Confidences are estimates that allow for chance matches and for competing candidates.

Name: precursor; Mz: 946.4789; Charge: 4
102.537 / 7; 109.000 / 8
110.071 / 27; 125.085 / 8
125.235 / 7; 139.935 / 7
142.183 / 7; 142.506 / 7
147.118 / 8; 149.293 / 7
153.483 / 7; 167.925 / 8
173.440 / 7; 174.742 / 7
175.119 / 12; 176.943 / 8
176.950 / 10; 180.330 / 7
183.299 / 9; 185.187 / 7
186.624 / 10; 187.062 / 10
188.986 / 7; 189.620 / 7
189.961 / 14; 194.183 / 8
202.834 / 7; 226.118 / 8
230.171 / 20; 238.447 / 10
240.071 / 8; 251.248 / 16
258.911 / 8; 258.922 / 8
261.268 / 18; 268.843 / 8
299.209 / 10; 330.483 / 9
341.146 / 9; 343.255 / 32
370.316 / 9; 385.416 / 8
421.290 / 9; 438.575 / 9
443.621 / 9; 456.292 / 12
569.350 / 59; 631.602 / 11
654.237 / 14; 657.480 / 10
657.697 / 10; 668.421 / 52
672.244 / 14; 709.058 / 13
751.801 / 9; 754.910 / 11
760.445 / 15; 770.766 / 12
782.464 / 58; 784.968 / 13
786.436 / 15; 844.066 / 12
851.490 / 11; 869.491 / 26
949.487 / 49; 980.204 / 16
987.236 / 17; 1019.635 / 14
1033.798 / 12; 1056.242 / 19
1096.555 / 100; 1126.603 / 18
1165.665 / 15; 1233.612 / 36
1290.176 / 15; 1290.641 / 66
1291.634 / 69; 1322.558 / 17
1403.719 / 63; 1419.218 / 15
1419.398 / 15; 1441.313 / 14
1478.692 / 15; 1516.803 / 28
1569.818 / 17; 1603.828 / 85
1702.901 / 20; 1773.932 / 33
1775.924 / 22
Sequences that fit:
- (+229.16)-LPEVNSQQNPQDDSEVAVSIIGHFYAMQPAIR (prob. 99%)
Modified residues: a TMT 6/10/11-plex tag on the N-terminus; Error: -1.9 ppm; Matched intensity: 56%; Cleavages seen: 17 of 31; Residues whose order the peaks leave open: P2-E3, Q7-V16, A26-Q28, P29-I31
What each peak is: y9 (1096.56), y14 (1603.83), y11 iso1 (1291.63), y11 (1290.64), y12 (1403.72), b3 (569.35), b5 (782.46), b4 (668.42), y8 (949.49), y10 (1233.61), y16 (1773.93), b1 (343.26), y13 (1516.80), immonium H (110.07), b6 (869.49), tag ion (230.17), y15 (1702.90), y7 (786.44), internal-PQDDSE (672.24), y1 (175.12), y4 (456.29), b6-H2O (851.49), internal-PQD (341.15), internal-PQ (226.12)

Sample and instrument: Organism of origin: Mytilus galloprovincialis. Conditions of this sample: run type: fraction series; material: gills; mixed conditions: control, solvent control (acetone) and TDCPP 10 µg/L at 7 and 28 days; extract: high pH reversed-phase peptide fraction; fraction: fraction 6. Protease: trypsin. The instrument was LTQ Orbitrap Elite.